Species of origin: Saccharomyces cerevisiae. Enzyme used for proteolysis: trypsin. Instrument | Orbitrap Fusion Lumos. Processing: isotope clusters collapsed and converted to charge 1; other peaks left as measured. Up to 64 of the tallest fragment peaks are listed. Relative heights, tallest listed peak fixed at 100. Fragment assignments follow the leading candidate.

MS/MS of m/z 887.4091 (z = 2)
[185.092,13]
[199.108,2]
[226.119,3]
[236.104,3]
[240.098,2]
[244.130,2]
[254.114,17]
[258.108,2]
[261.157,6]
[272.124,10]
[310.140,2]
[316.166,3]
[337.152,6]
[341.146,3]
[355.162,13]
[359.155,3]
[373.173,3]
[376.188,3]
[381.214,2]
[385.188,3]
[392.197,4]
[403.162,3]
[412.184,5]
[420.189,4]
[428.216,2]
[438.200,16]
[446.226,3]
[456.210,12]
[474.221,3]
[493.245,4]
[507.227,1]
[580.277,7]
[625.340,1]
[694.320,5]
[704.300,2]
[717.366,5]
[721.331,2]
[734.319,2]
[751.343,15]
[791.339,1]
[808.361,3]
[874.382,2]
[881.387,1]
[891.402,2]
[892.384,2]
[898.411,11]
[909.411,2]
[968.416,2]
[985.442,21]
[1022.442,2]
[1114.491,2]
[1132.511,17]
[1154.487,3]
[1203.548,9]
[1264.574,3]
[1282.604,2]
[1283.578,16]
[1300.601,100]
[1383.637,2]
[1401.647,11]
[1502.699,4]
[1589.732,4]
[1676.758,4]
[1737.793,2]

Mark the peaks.
261.157 (y2+ +NK) | 392.197 (y3+ +M) | 493.245 (y4+ +T) | 580.277 (y5+ +S) | 694.320 (y6+ +N) | 751.343 (y7+ +G) | 898.411 (y8+ +F) | 985.442 (y9+ +S) | 1132.511 (y10+ +F) | 1203.548 (y11+ +A) | 1300.601 (y12+ +P) | 1401.647 (y13+ +T) | 1502.699 (y14+ +T) | 1589.732 (y15+ +S) | 1676.758 (y16+ +S) | 185.092 (b2+ +PS) | 272.124 (b3+ +S) | 373.173 (b4+ +T) | 474.221 (b5+ +T) | 734.319 (y7-NH3+) | 881.387 (y8-NH3+) | 968.416 (y9-NH3+) | 1114.491 (y10-H2O+) | 1283.578 (y12-NH3+) | 1383.637 (y13-H2O+) | 254.114 (b3-H2O+) | 355.162 (b4-H2O+) | 456.210 (b5-H2O+) | 244.130 (a3+) | 446.226 (a5+) | 199.108 (internal TP) | 316.166 (internal PAF)

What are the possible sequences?
PSSTTPAFSFGNSTMNK
Certainty: high, 99%
Other contenders: none in contention